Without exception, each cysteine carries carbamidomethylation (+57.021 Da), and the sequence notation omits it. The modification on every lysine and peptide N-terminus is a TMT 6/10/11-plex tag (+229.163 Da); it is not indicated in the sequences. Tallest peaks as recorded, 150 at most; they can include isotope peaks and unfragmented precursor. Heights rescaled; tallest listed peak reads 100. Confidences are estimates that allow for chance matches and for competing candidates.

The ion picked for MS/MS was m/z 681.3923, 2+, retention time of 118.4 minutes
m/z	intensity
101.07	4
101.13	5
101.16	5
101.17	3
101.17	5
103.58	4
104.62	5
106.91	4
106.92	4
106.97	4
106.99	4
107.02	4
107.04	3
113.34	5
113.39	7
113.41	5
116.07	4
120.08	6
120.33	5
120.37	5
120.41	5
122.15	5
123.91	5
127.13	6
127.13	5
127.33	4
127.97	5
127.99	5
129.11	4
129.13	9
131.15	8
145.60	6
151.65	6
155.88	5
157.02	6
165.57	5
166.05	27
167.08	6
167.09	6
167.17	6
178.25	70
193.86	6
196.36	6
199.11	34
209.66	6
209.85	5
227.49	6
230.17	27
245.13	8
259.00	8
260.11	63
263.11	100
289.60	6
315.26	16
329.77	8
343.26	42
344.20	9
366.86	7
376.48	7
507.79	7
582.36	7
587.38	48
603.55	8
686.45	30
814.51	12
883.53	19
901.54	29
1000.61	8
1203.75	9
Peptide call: IPFVQSVVPM[+15.9949], very strong
Formula: C61[13C]4H105N12[15N]O16S; Precursor error: +5.4 ppm; Matched intensity: 54%; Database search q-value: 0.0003; Observed mass: 1360.770 Da; Termini: one end was not made by the enzyme
Fragment matches: 166.05 -> y1; 263.11 -> y2; 343.26 -> b1; 587.38 -> b3; 686.45 -> b4; 814.51 -> b5; 901.54 -> b6; 1000.61 -> b7; 199.11 -> y2-CH4SO; 883.53 -> b6-H2O; 315.26 -> a1; 245.13 -> internal-PF; 344.20 -> internal-PFV; 101.07 -> imm Q; 120.08 -> imm F; 230.17 -> tag ion; 127.13 -> tag reporter; 127.13 -> tag reporter; 129.13 -> tag reporter; 131.15 -> tag reporter

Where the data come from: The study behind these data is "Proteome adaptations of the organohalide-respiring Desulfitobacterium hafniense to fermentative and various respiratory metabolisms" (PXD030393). This sample is of Desulfitobacterium hafniense DCB-2 origin. Experimental condition: strain: DCB-2; material: cells; extract: OFF-Gel peptide fraction; fraction: 05. Protease: trypsin. MS instrument: Orbitrap Fusion Lumos | fragmentation: HCD.